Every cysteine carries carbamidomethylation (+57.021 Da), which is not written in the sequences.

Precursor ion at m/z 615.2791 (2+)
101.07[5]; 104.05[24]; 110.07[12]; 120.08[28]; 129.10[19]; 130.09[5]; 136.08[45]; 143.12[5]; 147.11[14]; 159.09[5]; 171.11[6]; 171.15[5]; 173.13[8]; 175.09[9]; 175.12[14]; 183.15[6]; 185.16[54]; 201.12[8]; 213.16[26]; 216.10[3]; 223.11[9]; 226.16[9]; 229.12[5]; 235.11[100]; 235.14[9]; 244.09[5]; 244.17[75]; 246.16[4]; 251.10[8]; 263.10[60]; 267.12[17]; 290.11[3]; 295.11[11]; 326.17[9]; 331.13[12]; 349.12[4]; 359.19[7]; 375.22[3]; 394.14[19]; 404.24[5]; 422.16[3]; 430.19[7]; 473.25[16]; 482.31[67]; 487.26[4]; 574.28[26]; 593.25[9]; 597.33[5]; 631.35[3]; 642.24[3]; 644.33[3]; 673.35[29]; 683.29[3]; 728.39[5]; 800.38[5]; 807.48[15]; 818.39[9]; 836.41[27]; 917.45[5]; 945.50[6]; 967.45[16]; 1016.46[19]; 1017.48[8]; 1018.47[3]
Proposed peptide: DFMYVSQDPK
Probability: 99%
Competing matches: nothing close
Calculated mass: 1228.5434 Da
Share of listed intensity explained: 59%
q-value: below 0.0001
Protein match: Trifunctional enzyme subunit beta, mitochondrial (HADHB, P55084)
Protein's organism: Homo sapiens
Stretches of unproven order: D1-F2
Annotated peaks: Q immonium (101.07), M immonium (104.05), F immonium (120.08), y1-H2O (129.10), y1-NH3 (130.09), Y immonium (136.08), y1 (147.11), SQ internal (216.10), y2-H2O (226.16), a2 (235.11), QD internal (244.09), y2 (244.17), b2 (263.10), MY-CO internal (267.12), MY internal (295.11), SQD internal (331.13), y3 (359.19), b3 (394.14), VSQD internal (430.19), y4 (487.26), y5 (574.28), y6 (673.35), y7 (836.41), y8 (967.45)

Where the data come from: The biological material was derived from Homo sapiens. Proteins were cut into peptides with trypsin. Instrument: Q Exactive Plus; fragmentation: HCD.